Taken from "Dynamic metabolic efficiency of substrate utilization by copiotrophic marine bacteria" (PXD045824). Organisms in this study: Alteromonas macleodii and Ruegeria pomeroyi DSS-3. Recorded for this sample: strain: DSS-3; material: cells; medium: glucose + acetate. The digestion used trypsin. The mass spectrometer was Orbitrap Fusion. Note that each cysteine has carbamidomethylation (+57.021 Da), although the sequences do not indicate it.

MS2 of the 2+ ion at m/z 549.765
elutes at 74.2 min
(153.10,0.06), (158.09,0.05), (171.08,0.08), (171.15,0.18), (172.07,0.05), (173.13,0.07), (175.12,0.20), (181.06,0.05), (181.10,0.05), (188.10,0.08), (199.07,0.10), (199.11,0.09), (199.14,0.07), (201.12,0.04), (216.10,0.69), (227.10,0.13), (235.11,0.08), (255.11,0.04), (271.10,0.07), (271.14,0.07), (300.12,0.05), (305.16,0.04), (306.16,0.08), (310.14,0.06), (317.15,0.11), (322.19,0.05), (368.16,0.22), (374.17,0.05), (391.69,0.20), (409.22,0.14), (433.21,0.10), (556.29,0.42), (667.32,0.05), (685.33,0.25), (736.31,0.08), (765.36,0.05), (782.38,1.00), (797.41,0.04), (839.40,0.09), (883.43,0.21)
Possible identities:
1. TNTPEFSFR: confident
Mods: none | Elemental formula: C49H71N13O16 | Calculated mass: 1097.5142 Da | Share of listed intensity explained: 75% | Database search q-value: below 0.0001 | Protein match: Amidase family protein (SPO2938, Q5LPB0) | Protein's organism: Ruegeria pomeroyi | Measured neutral mass: 1097.515 Da
Annotation:
(153.10,0.06) <?>, (158.09,0.05) <y1-NH3>, (171.08,0.08) <?>, (171.15,0.18) <?>, (172.07,0.05) <?>, (173.13,0.07) <?>, (175.12,0.20) <y1>, (181.06,0.05) <?>, (181.10,0.05) <int(TP-H2O)>, (188.10,0.08) <a2>, (199.07,0.10) <b2-NH3>, (199.11,0.09) <int(TP)>, (199.14,0.07) <?>, (201.12,0.04) <?>, (216.10,0.69) <b2>, (227.10,0.13) <int(PE)>, (235.11,0.08) <int(FS)>, (255.11,0.04) <?>, (271.10,0.07) <?>, (271.14,0.07) <?>, (300.12,0.05) <b3-NH3>, (305.16,0.04) <y2-NH3>, (306.16,0.08) <?>, (310.14,0.06) <?>, (317.15,0.11) <b3>, (322.19,0.05) <y2>, (368.16,0.22) <?>, (374.17,0.05) <int(PEF)>, (391.69,0.20) <y6^2+>, (409.22,0.14) <y3>, (433.21,0.10) <y7-H2O^2+>, (556.29,0.42) <y4>, (667.32,0.05) <y5-H2O>, (685.33,0.25) <y5>, (736.31,0.08) <?>, (765.36,0.05) <y6-NH3>, (782.38,1.00) <y6>, (797.41,0.04) <?>, (839.40,0.09) <?>, (883.43,0.21) <y7>